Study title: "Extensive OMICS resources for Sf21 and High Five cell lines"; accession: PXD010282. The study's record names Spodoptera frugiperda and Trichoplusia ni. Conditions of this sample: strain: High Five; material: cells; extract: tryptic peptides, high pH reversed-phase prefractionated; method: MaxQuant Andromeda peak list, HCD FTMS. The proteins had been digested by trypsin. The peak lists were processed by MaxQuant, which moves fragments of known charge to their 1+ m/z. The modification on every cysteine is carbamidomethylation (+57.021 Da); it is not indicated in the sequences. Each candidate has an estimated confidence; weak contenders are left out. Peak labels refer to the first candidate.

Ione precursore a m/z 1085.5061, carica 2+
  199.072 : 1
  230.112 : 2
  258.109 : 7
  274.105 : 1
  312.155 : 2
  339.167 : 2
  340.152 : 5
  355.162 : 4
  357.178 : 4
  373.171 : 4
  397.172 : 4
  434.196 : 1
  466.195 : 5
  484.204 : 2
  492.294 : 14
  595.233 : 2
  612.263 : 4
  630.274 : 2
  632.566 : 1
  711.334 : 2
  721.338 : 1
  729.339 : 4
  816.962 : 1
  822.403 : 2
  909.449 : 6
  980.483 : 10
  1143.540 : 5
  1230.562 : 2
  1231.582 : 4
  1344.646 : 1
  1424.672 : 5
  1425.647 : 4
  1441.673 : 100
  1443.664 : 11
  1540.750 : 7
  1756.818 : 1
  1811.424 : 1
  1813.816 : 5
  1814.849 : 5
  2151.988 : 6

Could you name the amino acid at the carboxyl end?
R (arginine).

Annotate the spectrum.
492.29 is y4, 822.40 is y8, 909.45 is y9 +S, 980.48 is y10 +A, 1143.54 is y11 +Y, 1230.56 is y12 +S, 1441.67 is y14 +PN, 721.34 is y14++, 1540.75 is y15 +V, 1756.82 is y17 +SE, 1813.82 is y18 +G, 258.11 is b2 +QE, 357.18 is b3 +V, 630.27 is b6 +GSE, 729.34 is b7 +V, 339.17 is b3-H2O, 340.15 is b3-NH3, 397.17 is b4-NH3, 484.20 is b5-NH3, 612.26 is b6-H2O, 711.33 is b7-H2O, 230.11 is a2, 274.11 is int GSE, 373.17 is int EVGS

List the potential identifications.
  QEVGSEVPNSYASSGADAFVR (99%)

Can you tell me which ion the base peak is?
Ion y14 is the peak at m/z 1441.673: the last 14 residues (PNSYASSGADAFVR), charge 1+.

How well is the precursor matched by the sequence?
By calculation the m/z is 1085.5060, which means an error of +0.1 ppm.

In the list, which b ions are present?
b2, b3, b6 and b7.